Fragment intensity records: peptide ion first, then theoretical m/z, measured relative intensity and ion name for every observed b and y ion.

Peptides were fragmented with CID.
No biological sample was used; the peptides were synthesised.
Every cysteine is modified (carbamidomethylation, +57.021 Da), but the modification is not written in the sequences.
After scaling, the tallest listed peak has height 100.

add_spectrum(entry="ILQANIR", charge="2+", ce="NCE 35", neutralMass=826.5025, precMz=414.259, ms2=[
    (175.1190, 3, "y1"),
    (227.1754, 45, "b2"),
    (288.2030, 3, "y2"),
    (301.1745, 24, "y5²⁺"),
    (355.2340, 18, "b3"),
    (357.7165, 12, "y6²⁺"),
    (402.2459, 8, "y3"),
    (426.2711, 3, "b4"),
    (473.2831, 41, "y4"),
    (540.3140, 1, "b5"),
    (601.3416, 100, "y5"),
    (653.3981, 1, "b6"),
    (714.4257, 7, "y6")
])

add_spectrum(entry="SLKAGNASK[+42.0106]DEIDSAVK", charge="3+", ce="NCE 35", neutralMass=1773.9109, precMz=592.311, ms2=[
    (201.1234, 8, "b2"),
    (202.6288, 2, "y4²⁺"),
    (229.1421, 4, "b5²⁺"),
    (246.1812, 6, "y2"),
    (260.1423, 3, "y5²⁺"),
    (286.1635, 7, "b6²⁺"),
    (317.2183, 7, "y3"),
    (321.6821, 3, "b7²⁺"),
    (329.2183, 9, "b3"),
    (365.1981, 4, "b8²⁺"),
    (381.2056, 4, "y7²⁺"),
    (400.2554, 7, "b4"),
    (404.2504, 23, "y4"),
    (438.7191, 8, "y8²⁺"),
    (450.2509, 23, "b9²⁺"),
    (457.2769, 5, "b5"),
    (507.7644, 46, "b10²⁺"),
    (519.2773, 61, "y5"),
    (523.7719, 31, "y9²⁺"),
    (567.2878, 42, "y10²⁺"),
    (571.3198, 36, "b6"),
    (572.2856, 41, "b11²⁺"),
    (602.8064, 7, "y11²⁺"),
    (628.8277, 20, "b12²⁺"),
    (632.3614, 41, "y6"),
    (642.3569, 23, "b7"),
    (659.8279, 8, "y12²⁺"),
    (686.3412, 59, "b13²⁺"),
    (688.3386, 10, "y13²⁺"),
    (723.8572, 15, "y14²⁺"),
    (729.3890, 22, "b8"),
    (761.4039, 35, "y7"),
    (765.3757, 15, "b15²⁺"),
    (787.9047, 42, "y15²⁺"),
    (814.9099, 67, "b16²⁺"),
    (844.4467, 3, "y16²⁺"),
    (876.4309, 100, "y8"),
    (899.4945, 8, "b9"),
    (1014.5214, 2, "b10"),
    (1046.5364, 14, "y9"),
    (1133.5685, 1, "y10"),
    (1143.5641, 2, "b11")
])

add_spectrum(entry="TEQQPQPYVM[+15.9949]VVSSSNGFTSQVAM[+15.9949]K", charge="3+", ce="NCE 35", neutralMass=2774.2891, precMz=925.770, ms2=[
    (294.1482, 4, "y2"),
    (359.1561, 8, "b3"),
    (365.1853, 20, "y3"),
    (464.2537, 28, "y4"),
    (487.2147, 38, "b4"),
    (549.7661, 9, "y10²⁺"),
    (584.2675, 9, "b5"),
    (592.3123, 20, "y5"),
    (593.2820, 3, "y11²⁺"),
    (636.7981, 4, "y12²⁺"),
    (679.3444, 39, "y6"),
    (680.3141, 23, "y13²⁺"),
    (712.3260, 75, "b6"),
    (729.8483, 10, "y14²⁺"),
    (779.3825, 11, "y15²⁺"),
    (780.3920, 69, "y7"),
    (852.9002, 33, "y16²⁺"),
    (902.4344, 4, "y17²⁺"),
    (972.4421, 14, "b8"),
    (984.4819, 35, "y9"),
    (1032.4924, 89, "y19²⁺"),
    (1071.5105, 50, "b9"),
    (1096.5217, 2, "y20²⁺"),
    (1098.5248, 22, "y10"),
    (1145.0481, 100, "y21²⁺"),
    (1185.5569, 13, "y11"),
    (1209.0774, 9, "y22²⁺"),
    (1218.5459, 12, "b10"),
    (1272.5889, 15, "y12"),
    (1317.6144, 9, "b11"),
    (1359.6208, 29, "y13"),
    (1416.6827, 26, "b12"),
    (1503.7148, 8, "b13"),
    (1557.7577, 2, "y15"),
    (1590.7468, 3, "b14"),
    (1791.8218, 4, "b16"),
    (1995.9116, 2, "b18")
])

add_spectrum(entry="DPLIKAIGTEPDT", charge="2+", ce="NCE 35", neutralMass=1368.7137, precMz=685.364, ms2=[
    (213.0870, 7, "b2"),
    (235.0925, 4, "y2"),
    (326.1711, 25, "b3"),
    (332.1452, 69, "y3"),
    (439.2551, 29, "b4"),
    (461.1878, 18, "y4"),
    (519.7951, 3, "b10²⁺"),
    (562.2355, 7, "y5"),
    (567.3501, 4, "b5"),
    (568.3215, 5, "b11²⁺"),
    (579.3243, 3, "y11²⁺"),
    (619.2570, 58, "y6"),
    (625.8350, 25, "b12²⁺"),
    (627.8506, 5, "y12²⁺"),
    (638.3872, 12, "b6"),
    (732.3410, 9, "y7"),
    (751.4713, 85, "b7"),
    (803.3781, 14, "y8"),
    (808.4927, 20, "b8"),
    (909.5404, 42, "b9"),
    (931.4731, 51, "y9"),
    (1038.5830, 100, "b10"),
    (1044.5571, 15, "y10"),
    (1157.6412, 2, "y11")
])

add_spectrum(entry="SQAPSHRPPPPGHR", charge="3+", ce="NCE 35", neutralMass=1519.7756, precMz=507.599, ms2=[
    (175.1190, 1, "y1"),
    (216.0979, 15, "b2"),
    (287.1350, 9, "b3"),
    (379.2088, 5, "y7²⁺"),
    (382.6935, 2, "b7²⁺"),
    (457.2594, 3, "y8²⁺"),
    (466.2521, 2, "y4"),
    (479.7463, 2, "b9²⁺"),
    (525.7888, 3, "y9²⁺"),
    (563.3049, 2, "y5"),
    (569.3049, 4, "y10²⁺"),
    (608.2787, 2, "b6"),
    (617.8312, 100, "y11²⁺"),
    (653.3498, 78, "y12²⁺"),
    (660.3576, 2, "y6"),
    (673.8392, 6, "b13²⁺"),
    (757.4104, 3, "y7"),
    (764.3798, 3, "b7")
])

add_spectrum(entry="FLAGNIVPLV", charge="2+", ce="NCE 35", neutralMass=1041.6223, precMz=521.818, ms2=[
    (231.1703, 1, "y2"),
    (261.1598, 3, "b2"),
    (328.2231, 100, "y3"),
    (332.1969, 3, "b3"),
    (389.2183, 2, "b4"),
    (427.2915, 49, "y4"),
    (503.2613, 19, "b5"),
    (540.3755, 4, "y5"),
    (616.3453, 30, "b6"),
    (715.4138, 73, "b7"),
    (782.4771, 4, "y8"),
    (812.4665, 3, "b8"),
    (925.5505, 30, "b9")
])

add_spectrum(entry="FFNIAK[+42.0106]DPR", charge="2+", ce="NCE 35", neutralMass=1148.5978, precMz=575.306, ms2=[
    (175.1190, 6, "y1"),
    (272.1717, 98, "y2"),
    (295.1441, 15, "b2"),
    (314.6743, 9, "y5²⁺"),
    (382.2105, 2, "b6²⁺"),
    (387.1987, 14, "y3"),
    (409.1870, 29, "b3"),
    (428.2378, 6, "y7²⁺"),
    (439.7240, 24, "b7²⁺"),
    (501.7720, 12, "y8²⁺"),
    (522.2711, 34, "b4"),
    (557.3042, 100, "y4"),
    (593.3082, 33, "b5"),
    (628.3413, 73, "y5"),
    (741.4254, 15, "y6"),
    (763.4138, 19, "b6"),
    (855.4683, 37, "y7"),
    (878.4407, 78, "b7"),
    (975.4935, 3, "b8"),
    (1002.5367, 16, "y8")
])

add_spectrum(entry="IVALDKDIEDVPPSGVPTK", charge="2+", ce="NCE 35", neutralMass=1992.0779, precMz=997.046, ms2=[
    (345.2133, 9, "y3"),
    (397.2809, 2, "b4"),
    (501.3031, 2, "y5"),
    (512.3079, 3, "b5"),
    (588.3351, 3, "y6"),
    (606.3295, 1, "b11²⁺"),
    (640.4028, 3, "b6"),
    (654.8559, 4, "b12²⁺"),
    (677.3484, 2, "y13²⁺"),
    (685.3879, 8, "y7"),
    (741.3959, 5, "y14²⁺"),
    (746.8983, 2, "b14²⁺"),
    (755.4298, 10, "b7"),
    (782.4407, 100, "y8"),
    (798.9094, 3, "y15²⁺"),
    (855.4514, 4, "y16²⁺"),
    (868.5139, 9, "b8"),
    (881.5091, 30, "y9"),
    (890.9700, 5, "y17²⁺"),
    (923.9935, 2, "b18²⁺"),
    (940.5042, 2, "y18²⁺"),
    (1112.5834, 22, "b10"),
    (1125.5786, 10, "y11"),
    (1211.6519, 41, "b11"),
    (1238.6627, 8, "y12"),
    (1308.7046, 2, "b12"),
    (1353.6897, 8, "y13"),
    (1481.7845, 4, "y14"),
    (1492.7893, 1, "b14"),
    (1596.8115, 2, "y15"),
    (1648.8793, 8, "b16")
])